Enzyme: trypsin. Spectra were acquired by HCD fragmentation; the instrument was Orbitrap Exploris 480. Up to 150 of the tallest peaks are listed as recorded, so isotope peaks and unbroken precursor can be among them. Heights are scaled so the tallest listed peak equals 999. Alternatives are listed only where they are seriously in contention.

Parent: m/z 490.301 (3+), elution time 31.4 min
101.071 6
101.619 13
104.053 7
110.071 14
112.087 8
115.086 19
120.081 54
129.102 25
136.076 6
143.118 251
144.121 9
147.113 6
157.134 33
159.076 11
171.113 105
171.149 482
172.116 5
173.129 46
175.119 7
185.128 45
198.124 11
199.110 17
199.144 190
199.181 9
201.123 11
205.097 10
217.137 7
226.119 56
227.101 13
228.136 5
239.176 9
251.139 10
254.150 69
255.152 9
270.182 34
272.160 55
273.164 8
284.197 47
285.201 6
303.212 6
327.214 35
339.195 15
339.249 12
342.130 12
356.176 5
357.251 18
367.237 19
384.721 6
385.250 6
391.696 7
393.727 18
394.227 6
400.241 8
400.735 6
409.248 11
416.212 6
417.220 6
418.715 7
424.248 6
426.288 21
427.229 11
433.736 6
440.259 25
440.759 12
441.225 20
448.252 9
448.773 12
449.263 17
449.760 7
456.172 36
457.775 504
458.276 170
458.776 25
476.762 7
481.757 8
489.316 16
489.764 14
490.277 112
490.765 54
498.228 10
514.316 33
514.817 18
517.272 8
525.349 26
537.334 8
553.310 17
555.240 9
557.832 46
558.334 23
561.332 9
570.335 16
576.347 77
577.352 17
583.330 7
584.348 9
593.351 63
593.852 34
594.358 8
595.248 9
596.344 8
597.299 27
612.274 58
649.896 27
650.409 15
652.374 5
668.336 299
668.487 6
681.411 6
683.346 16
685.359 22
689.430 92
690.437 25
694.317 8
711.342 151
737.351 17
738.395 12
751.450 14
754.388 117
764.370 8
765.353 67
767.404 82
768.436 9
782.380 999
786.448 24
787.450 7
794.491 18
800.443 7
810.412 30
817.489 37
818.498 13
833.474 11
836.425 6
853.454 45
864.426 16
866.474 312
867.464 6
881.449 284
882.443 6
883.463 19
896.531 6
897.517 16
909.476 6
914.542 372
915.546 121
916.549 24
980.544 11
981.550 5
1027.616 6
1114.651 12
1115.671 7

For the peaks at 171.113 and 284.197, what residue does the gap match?
Gap 113.084: leucine or isoleucine (L/I), residue mass 113.084.

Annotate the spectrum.
- 101.071: imm(Q)
- 112.087: imm(R-17)
- 129.102: y1-18
- 143.118: a2
- 144.121: a2 isotope
- 147.113: y1
- 171.113: b2
- 172.116: b2 isotope
- 254.150: int. LAS-18
- 255.152: int. LAS-18 isotope
- 272.160: int. LAS
- 273.164: int. LAS isotope
- 284.197: b3
- 285.201: b3 isotope
- 303.212: y2
- 400.241: y7-18(2+)
- 400.735: y7-17(2+)
- 409.248: y7(2+)
- 416.212: int. QLSS
- 448.773: y8-18(2+)
- 449.263: y8-17(2+)
- 449.760: y8-17(2+) isotope
- 457.775: y8(2+)
- 458.276: y8(2+) isotope
- 458.776: y8(2+) 2nd isotope
- 514.316: y9(2+)
- 514.817: y9(2+) isotope
- 537.334: b6-18
- 557.832: y10(2+)
- 558.334: y10(2+) isotope
- 576.347: y5
- 577.352: y5 isotope
- 584.348: y11-18(2+)
- 593.351: y11(2+)
- 593.852: y11(2+) isotope
- 594.358: y11(2+) 2nd isotope
- 649.896: y12(2+)
- 689.430: y6
- 690.437: y6 isotope
- 817.489: y7
- 818.498: y7 isotope
- 896.531: y8-18
- 897.517: y8-17
- 914.542: y8
- 915.546: y8 isotope
- 916.549: y8 2nd isotope
- 1114.651: y10

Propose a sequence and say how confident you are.
GLLASIPQLSSVRK
Confidence in the match: near certain, 99%

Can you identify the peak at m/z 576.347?
m/z: 576.347 | Ion: y5 | Description: the last 5 residues (SSVRK), charge 1+

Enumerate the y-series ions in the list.
y1, y2, y5, y6, y7, y8, y9, y10, y11 and y12.